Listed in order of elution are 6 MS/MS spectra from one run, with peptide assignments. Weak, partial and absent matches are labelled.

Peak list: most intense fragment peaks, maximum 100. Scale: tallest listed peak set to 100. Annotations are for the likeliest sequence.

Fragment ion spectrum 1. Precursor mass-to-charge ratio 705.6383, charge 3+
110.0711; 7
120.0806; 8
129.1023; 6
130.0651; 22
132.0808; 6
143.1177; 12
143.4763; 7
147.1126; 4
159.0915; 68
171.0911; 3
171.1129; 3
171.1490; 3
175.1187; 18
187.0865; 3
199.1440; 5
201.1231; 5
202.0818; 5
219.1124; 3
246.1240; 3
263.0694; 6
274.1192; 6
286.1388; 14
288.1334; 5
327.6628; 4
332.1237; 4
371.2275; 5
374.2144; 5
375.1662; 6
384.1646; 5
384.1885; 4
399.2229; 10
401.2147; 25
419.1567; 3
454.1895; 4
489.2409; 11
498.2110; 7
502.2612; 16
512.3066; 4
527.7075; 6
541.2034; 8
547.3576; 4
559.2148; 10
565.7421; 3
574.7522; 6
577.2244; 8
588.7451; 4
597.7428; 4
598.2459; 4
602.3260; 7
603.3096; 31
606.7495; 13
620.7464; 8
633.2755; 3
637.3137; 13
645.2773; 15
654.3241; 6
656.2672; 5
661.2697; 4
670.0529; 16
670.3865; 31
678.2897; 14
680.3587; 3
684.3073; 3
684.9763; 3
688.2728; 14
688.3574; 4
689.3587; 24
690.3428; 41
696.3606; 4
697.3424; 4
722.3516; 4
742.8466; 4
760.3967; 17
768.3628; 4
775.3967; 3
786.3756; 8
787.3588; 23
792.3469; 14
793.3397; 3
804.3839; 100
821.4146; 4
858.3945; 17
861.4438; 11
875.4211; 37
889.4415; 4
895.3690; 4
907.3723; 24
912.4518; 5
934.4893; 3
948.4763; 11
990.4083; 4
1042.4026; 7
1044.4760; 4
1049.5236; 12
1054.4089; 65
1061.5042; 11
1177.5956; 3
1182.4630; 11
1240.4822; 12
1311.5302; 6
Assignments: 804.38 y7 | 159.09 imm(W) | 1054.41 b8 | 690.34 y6 | 875.42 y8 | 603.31 y5 | 401.21 y3 | 787.36 y7-NH3 | 175.12 y1 | 502.26 y4 | 645.28 y11-H2O 2+ | 792.35 y13-H2O 2+ | 1240.48 b9 | 1061.50 y9 | 120.08 imm(F) | 620.75 b9 2+ | 786.38 y7-H2O | 110.07 imm(H) | 1311.53 b10 | 527.71 b8 2+ | 656.27 b10 2+ | 202.08 int(NS) | 1044.48 y9-NH3 | 384.19 y3-NH3 | 661.27 b5 | 633.28 a5
Peptide call: S(fo)FHNFFDMWANSTTPER
Posterior probability: 45%

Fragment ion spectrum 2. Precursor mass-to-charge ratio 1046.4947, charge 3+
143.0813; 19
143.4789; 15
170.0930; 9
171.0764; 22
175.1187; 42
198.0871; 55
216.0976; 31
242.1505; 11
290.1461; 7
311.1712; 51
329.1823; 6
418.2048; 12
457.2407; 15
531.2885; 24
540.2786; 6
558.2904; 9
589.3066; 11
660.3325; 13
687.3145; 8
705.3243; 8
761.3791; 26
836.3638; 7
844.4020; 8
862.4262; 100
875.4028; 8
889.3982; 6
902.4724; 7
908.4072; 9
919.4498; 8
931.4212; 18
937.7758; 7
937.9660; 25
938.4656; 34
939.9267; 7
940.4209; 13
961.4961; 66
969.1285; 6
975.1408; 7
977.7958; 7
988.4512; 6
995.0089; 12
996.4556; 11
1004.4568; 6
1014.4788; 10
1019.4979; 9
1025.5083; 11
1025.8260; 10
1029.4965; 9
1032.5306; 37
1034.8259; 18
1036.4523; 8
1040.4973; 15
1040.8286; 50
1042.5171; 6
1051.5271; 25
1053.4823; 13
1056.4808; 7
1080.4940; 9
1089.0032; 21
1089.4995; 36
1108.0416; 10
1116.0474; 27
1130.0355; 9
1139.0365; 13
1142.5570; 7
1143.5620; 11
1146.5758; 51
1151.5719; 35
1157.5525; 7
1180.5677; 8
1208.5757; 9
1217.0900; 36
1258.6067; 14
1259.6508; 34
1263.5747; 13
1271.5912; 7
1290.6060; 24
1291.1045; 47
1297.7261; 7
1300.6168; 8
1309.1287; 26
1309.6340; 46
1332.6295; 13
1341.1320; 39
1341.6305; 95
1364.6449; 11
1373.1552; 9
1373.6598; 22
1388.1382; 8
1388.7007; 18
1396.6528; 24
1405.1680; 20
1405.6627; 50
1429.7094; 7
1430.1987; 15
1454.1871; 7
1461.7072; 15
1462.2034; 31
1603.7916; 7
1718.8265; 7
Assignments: 862.43 y7 | 1341.63 y23 2+ isotope | 961.50 y8 | 198.09 b2-H2O | 311.17 b3-H2O | 1146.58 y10 | 1405.66 y24 2+ isotope | 1040.83 parent-NH3 3+ | 1291.10 y22 2+ isotope | 1309.63 y23-CH4SO 2+ isotope | 175.12 y1 | 1341.13 y23 2+ | 1032.53 y9 | 1089.50 b19 2+ isotope | 1217.09 y21 2+ | 1151.57 y20 2+ | 1259.65 y11 | 938.47 y16 2+ isotope | 216.10 b2 | 1462.20 y25 2+ isotope | 1116.05 y19 2+ | 761.38 y6 | 1309.13 y23-CH4SO 2+ | 1051.53 y18 2+ | 937.97 y16 2+ | 531.29 y4 | 1290.61 y22 2+ | 1396.65 y24-NH3 2+ | 1373.66 y24-CH4SO 2+ isotope | 1089.00 b19 2+ | 1405.17 y24 2+ | 1388.70 y12 | 1040.50 parent-H2O 3+ | 1461.71 y25 2+ | 1430.20 y25-CH4SO 2+ isotope | 457.24 b4 | 1258.61 y22-CH4SO 2+ | 1053.48 b18 2+ | 1263.57 b11 | 660.33 y5 | 940.42 b16 2+ isotope | 1332.63 y23-NH3 2+ | 418.20 y3 | 242.15 int(LQ) | 996.46 b17 2+ | 1208.58 y21-NH3 2+ | 1373.16 y24-CH4SO 2+ | 558.29 b5 | 1080.49 b19-NH3 2+ | 705.32 b6 | 1036.45 b9 | 875.40 b15 2+ | 687.31 b6-H2O | 939.93 b16 2+ | 1603.79 y14 | 290.15 y2 | 1718.83 y15 | 1429.71 y25-CH4SO 2+ | 836.36 b7 | 1142.56 y20-H2O 2+ | 889.40 b8-H2O | 540.28 b5-H2O | 329.18 b3 | 1042.52 y18-H2O 2+
Peptide call: (cam)-GTLQTM(ox)MAENIRDNTELNAVTTELQDR
Posterior probability: 70%

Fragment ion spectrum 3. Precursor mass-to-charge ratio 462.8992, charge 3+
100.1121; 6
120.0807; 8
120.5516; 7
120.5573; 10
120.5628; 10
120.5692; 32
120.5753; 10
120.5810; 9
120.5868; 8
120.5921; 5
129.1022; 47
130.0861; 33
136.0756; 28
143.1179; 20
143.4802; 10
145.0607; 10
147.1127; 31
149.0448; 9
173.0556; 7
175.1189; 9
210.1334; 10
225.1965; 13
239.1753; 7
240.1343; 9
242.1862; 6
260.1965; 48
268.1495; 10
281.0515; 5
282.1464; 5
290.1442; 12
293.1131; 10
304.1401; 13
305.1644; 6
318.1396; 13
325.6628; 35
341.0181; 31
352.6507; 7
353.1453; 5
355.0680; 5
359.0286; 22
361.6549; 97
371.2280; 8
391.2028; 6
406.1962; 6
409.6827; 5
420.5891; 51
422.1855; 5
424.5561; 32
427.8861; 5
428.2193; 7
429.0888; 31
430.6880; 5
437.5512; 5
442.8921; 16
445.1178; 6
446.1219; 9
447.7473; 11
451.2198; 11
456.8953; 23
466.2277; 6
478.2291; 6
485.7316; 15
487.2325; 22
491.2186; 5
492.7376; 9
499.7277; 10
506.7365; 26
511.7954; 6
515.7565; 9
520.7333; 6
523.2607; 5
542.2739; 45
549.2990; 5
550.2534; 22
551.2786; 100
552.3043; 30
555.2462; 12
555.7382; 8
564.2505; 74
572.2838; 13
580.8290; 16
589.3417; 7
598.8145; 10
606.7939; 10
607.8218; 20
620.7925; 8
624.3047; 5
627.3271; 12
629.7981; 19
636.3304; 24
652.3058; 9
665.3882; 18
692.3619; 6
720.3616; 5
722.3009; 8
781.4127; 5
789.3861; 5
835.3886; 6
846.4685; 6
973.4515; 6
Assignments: 551.28 y9 2+ | 260.20 y2 | 129.10 y1-H2O | 542.27 y9-H2O 2+ | 130.09 y1-NH3 | 424.56 y11 3+ | 147.11 y1 | 552.30 y4 | 136.08 imm(Y) | 636.33 y11 2+ | 456.90 parent-H2O 3+ | 607.82 y10 2+ | 665.39 y5 | 627.33 y11-H2O 2+ | 598.81 y10-H2O 2+ | 145.06 a2 | 515.76 y8 2+ | 722.30 b7 | 371.23 y3-H2O | 173.06 b2 | 406.20 int(LYE) | 835.39 b8 | 242.19 y2-H2O | 466.23 y7 2+ | 409.68 y6 2+
Peptide call: DGIAVIDLYELK + a calcium ion in place of two protons (+37.947 Da) (site open)
Posterior probability: 90%
Protein match: Condensin complex subunit capg-1 (capg-1, G5EFJ4)

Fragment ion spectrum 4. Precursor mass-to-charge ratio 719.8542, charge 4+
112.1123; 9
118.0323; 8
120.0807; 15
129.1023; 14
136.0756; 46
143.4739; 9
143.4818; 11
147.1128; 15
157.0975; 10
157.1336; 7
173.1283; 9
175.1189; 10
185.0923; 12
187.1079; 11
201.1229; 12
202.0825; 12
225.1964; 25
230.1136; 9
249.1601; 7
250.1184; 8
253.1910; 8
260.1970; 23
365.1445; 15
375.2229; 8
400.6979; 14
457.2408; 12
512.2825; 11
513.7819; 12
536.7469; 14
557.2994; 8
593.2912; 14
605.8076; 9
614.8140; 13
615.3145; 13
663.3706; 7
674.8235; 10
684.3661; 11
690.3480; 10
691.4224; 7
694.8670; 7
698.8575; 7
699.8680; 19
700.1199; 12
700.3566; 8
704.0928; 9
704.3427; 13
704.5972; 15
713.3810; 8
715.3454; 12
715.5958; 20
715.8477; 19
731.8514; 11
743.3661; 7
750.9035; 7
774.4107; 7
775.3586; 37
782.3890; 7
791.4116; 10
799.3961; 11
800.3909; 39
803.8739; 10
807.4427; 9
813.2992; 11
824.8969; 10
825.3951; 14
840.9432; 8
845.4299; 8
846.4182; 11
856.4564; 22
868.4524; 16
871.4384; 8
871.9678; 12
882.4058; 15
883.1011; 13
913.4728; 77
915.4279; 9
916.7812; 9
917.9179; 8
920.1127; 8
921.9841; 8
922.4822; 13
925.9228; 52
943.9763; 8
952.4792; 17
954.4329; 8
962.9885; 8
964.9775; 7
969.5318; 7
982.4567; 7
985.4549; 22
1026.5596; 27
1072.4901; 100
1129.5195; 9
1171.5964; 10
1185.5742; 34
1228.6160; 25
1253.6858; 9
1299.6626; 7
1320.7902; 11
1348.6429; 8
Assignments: 1072.49 y10 | 913.47 b8 | 925.92 y17 2+ | 136.08 imm(Y) | 800.39 b7 | 775.36 y14 2+ | 1185.57 y11 | 1026.56 b9 | 1228.62 b11 | 260.20 y2 | 985.45 y9 | 715.60 parent-NH3 4+ | 715.85 parent-NH3 4+ isotope | 882.41 y16 2+ | 147.11 y1 | 365.14 int(SNY) | 825.40 y15 2+ isotope | 400.70 b7 2+ | 129.10 y1-H2O | 536.75 y10 2+ | 593.29 y11 2+ | 615.31 b11 2+ isotope | 614.81 b11 2+ | 883.10 y24 3+ | 201.12 int(LS) | 457.24 b8 2+ | 202.08 int(SN) | 715.35 parent-H2O 4+ | 513.78 b9 2+ | 799.40 y7 | 187.11 int(VS) | 731.85 y13 2+ | 512.28 y4 | 684.37 y6 | 846.42 b15 2+ | 674.82 y12 2+ | 824.90 y15 2+ | 173.13 int(LS-CO) | 605.81 b11-H2O 2+ | 230.11 b2 | 916.78 y25 3+ | 557.30 b10 2+ | 1348.64 y12 | 375.22 y3 | 982.46 y18 2+ | 698.86 b13-H2O 2+
Peptide call: (cam)-ATDLRADLLSDVSNYISADDTAHDLK
Posterior probability: 45%
Could also be: ATD(cam)LRADLLSDVSNYISADDTAHDLK (confidence 10%); ATDLRAD(cam)LLSDVSNYISADDTAHDLK (confidence 5%)
Localization is not certain.

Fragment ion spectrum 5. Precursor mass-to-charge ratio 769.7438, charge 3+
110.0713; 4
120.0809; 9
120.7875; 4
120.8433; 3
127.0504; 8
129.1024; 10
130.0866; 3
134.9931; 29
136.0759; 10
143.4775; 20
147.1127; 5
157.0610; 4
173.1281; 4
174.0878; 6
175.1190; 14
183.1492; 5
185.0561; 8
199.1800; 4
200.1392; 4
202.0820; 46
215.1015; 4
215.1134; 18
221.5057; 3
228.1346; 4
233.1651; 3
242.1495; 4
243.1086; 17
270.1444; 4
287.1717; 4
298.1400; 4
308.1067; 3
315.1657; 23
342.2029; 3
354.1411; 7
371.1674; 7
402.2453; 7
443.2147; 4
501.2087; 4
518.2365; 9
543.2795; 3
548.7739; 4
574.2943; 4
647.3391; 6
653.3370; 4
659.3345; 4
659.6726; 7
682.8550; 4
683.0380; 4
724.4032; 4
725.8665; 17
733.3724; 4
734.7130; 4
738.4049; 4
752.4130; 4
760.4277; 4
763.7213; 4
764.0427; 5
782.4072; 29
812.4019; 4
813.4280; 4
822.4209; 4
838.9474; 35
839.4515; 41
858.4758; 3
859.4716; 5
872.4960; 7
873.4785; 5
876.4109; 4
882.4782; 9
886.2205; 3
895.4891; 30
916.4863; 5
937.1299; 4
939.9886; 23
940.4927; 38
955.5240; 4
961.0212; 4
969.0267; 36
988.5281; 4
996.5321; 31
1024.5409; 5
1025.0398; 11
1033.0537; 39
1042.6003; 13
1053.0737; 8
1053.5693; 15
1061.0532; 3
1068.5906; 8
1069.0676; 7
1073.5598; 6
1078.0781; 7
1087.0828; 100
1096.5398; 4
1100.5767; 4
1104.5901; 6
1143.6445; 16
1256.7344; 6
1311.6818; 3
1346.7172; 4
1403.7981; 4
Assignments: nothing assigned
Peptide call: not identified

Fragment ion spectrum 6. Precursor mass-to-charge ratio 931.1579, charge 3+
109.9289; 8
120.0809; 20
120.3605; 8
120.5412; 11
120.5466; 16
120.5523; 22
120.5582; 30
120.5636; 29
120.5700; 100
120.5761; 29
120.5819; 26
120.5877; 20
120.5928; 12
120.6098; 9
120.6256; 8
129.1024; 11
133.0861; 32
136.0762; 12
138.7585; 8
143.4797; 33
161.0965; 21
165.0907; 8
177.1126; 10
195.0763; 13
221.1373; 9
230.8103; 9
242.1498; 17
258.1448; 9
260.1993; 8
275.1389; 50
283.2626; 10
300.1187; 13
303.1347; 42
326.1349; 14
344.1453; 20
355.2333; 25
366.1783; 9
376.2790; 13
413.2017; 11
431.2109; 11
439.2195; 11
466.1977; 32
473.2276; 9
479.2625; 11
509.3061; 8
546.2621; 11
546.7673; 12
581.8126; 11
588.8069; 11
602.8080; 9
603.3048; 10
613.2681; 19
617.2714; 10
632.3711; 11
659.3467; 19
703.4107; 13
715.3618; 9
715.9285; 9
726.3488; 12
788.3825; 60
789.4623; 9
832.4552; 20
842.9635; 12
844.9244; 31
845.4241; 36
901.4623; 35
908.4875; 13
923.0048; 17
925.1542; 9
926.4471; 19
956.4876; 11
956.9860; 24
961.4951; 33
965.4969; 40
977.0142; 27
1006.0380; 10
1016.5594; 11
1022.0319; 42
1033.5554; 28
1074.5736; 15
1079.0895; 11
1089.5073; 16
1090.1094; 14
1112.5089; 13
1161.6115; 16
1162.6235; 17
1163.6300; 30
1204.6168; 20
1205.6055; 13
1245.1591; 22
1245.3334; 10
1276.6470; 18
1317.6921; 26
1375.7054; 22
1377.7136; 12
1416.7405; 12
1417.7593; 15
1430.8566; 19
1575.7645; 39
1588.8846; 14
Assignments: 275.14 a2 | 303.13 b2 | 961.50 y8 | 466.20 b3 | 1163.63 y20 2+ | 1033.56 y18 2+ | 977.01 y17 2+ | 1317.69 b10 | 1375.71 y12 | 1245.16 y21 2+ | 832.46 y7 | 120.08 imm(F) | 1204.62 b9 | 613.27 b4 | 659.35 b10 2+ | 1276.65 y11 | 1162.62 y10 isotope | 1161.61 y10 | 1074.57 y9 | 1090.11 y19 2+ | 908.49 y16 2+ | 703.41 y6 | 136.08 imm(Y) | 726.35 b5 | 1416.74 b11 | 546.77 b8 2+ isotope | 479.26 int(LIHD) | 546.26 b8 2+ | 632.37 y5 | 129.10 y1-H2O | 603.30 b9 2+ isotope | 366.18 int(IHD) | 925.15 parent-H2O 3+ | 602.81 b9 2+
Peptide call: (+26)-EFYFLIHDILVVDSLEEATRIDK
Posterior probability: 85%
Precursor mass error: +1.4 ppm
Intensity explained: 35%
Backbone bonds with an ion: 17 of 22
Protein match: Chromosome condensation protein dpy-27 (dpy-27, P48996)
Order not shown by the fragments: E1-F2, T19-K23

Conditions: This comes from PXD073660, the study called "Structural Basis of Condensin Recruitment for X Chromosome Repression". The sample comes from Caenorhabditis elegans. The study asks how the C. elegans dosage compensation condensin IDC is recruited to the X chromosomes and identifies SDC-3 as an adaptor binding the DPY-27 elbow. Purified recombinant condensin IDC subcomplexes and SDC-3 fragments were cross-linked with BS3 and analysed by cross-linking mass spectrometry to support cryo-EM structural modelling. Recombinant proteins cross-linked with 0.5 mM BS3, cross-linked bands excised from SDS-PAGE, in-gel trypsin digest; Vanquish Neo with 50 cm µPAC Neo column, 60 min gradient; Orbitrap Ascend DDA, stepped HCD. The sample: treatment: BS3 cross-linking; dose: 0.5 mM BS3; extract: in-gel trypsin digest of cross-linked bands. The digest was prepared with trypsin. Mass spectrometer: Orbitrap Ascend.